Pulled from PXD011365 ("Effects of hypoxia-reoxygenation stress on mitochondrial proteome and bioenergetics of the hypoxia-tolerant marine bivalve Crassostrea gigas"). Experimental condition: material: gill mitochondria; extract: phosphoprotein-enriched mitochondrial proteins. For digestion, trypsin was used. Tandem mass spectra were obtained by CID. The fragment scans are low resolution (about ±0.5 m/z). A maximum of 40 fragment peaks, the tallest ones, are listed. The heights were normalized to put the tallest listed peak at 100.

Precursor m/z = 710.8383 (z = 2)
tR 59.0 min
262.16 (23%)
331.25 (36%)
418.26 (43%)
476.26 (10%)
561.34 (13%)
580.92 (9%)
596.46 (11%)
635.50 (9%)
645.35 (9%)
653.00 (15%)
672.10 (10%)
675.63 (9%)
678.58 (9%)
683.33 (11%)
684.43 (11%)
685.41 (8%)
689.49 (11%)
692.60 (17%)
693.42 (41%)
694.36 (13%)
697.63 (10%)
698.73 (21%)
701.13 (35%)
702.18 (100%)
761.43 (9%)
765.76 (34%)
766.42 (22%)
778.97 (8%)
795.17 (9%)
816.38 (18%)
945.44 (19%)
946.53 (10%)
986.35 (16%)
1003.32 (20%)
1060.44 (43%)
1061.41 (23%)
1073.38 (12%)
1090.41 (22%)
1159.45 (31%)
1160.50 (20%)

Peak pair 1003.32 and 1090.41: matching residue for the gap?
The distance between the peaks is 87.09, which fits the residue mass of serine (S), 87.03.

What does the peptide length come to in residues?
It has 13 residues.

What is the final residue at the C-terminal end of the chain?
Lysine (K).

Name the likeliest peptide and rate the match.
FNVDENGNLSPSK (prob. 99%)

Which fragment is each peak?
b2 at 262.16; y3 at 331.25; y4 at 418.26; b4 at 476.26; y6 at 645.35; y8 at 816.38; y9 at 945.44; y9+i at 946.53; b9-17 at 986.35; b9 at 1003.32; y10 at 1060.44; y10+i at 1061.41; b10-17 at 1073.38; b10 at 1090.41; y11 at 1159.45; y11+i at 1160.50

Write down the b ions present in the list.
b2, b4, b9 and b10.